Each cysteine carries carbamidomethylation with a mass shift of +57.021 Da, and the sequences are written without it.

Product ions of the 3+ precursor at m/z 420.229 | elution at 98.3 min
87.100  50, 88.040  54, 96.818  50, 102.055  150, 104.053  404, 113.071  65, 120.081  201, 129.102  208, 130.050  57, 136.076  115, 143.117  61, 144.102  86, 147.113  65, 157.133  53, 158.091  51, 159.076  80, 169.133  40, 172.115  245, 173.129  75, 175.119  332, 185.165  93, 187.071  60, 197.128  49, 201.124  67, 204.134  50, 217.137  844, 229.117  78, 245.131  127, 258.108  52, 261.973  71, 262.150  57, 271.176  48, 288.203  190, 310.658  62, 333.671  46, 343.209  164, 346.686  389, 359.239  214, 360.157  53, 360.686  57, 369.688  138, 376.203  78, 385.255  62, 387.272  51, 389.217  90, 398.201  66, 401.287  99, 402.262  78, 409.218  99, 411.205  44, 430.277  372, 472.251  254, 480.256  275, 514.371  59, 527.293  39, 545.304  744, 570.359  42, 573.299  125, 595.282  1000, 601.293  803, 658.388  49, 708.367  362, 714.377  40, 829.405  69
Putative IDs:
1) RSVEEIDAALR	0.99
PTMs: none; Elemental formula: C52H91N17O19; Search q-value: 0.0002; Stretches of unproven order: R1-V3
Annotation:
| m/z | ion |
|---|---|
| 88.040 | imm. D |
| 102.055 | imm. E |
| 158.091 | y1-NH3 |
| 175.119 | y1 |
| 258.108 | DAA internal |
| 271.176 | y2-NH3 |
| 288.203 | y2 |
| 343.209 | b3 |
| 359.239 | y3 |
| 430.277 | y4 |
| 472.251 | b4 |
| 527.293 | y5-H2O |
| 545.304 | y5 |
| 573.299 | a5 |
| 601.293 | b5 |
| 658.388 | y6 |
| 714.377 | b6 |
| 829.405 | b7 |
Probably co-isolated: MLDAFSR/2 at m/z 420.21, with b2 245.131, y2 262.150, b3 360.157, y3 409.218, y4 480.256, y5 595.282, y6 708.367

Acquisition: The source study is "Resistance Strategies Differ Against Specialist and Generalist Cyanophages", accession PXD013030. The sample: organism: Synechococcus; treatment: uninfected. Peptides were generated by digestion with trypsin. Acquisition: HCD on Q Exactive.